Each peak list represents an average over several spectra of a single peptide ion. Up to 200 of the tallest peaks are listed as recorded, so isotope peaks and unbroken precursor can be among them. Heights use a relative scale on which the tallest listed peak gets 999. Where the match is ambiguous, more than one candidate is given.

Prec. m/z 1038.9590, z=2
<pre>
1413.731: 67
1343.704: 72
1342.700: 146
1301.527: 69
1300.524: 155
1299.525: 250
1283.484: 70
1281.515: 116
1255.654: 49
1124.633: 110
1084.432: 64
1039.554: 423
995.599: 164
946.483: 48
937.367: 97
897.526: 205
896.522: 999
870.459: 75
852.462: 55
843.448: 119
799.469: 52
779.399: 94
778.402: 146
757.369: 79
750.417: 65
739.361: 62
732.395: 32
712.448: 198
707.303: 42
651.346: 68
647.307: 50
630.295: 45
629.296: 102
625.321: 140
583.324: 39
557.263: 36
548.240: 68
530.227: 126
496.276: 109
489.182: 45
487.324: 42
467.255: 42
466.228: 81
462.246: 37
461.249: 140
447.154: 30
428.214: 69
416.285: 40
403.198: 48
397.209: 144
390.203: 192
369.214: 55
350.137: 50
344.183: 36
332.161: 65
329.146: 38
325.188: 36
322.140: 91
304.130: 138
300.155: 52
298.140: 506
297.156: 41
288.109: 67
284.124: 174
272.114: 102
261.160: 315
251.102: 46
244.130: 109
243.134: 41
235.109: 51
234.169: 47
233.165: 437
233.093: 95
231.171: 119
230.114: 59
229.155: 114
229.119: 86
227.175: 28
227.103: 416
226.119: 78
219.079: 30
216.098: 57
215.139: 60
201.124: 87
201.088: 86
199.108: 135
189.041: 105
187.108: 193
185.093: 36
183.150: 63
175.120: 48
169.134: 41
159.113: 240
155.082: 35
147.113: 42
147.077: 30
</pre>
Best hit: FIEAMDDDFNTPEAYSVL [probable]
Elemental formula: C93H133N19O33S
Species: Escherichia coli
What each peak is:
y2	231.171
a2	233.165
a2 isotope	234.169
b2	261.160
internal-PEA	298.140
internal-AYS-H2O	304.130
internal-AYS	322.140
b3	390.203
internal-EAMD	447.154
internal-PEAYS	548.240
internal-PEAYSV	647.307
b6	707.303
y7	778.402
y7 isotope	779.399
b8	937.367
b9	1084.432
b11-H2O	1281.515
b11	1299.525
b11 isotope	1300.524
b11 2nd isotope	1301.527

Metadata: Source species: Escherichia coli. Spectra were acquired by HCD fragmentation.